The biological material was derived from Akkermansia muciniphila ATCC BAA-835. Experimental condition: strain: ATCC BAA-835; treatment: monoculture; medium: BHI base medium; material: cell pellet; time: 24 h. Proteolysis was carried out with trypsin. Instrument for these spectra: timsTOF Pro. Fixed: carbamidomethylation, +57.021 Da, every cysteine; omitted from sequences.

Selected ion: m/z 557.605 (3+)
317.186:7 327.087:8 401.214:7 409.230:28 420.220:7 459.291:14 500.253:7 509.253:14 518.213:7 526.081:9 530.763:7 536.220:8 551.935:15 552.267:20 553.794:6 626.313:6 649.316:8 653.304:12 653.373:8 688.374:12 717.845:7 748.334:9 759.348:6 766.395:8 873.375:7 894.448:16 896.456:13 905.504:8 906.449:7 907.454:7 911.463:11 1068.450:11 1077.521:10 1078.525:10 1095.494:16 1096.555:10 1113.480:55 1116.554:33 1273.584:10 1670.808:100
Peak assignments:
409.230: y3 +PHR
766.395: y6 +DNK
894.448: y8 +GA
759.348: b6-18
551.935: p-17(3+)
1670.808: p
552.267: p-17(3+) M+1
Possible sequences: {"FDLHYTGADNKPHR": "about even"}
Observed mass: 1669.793 Da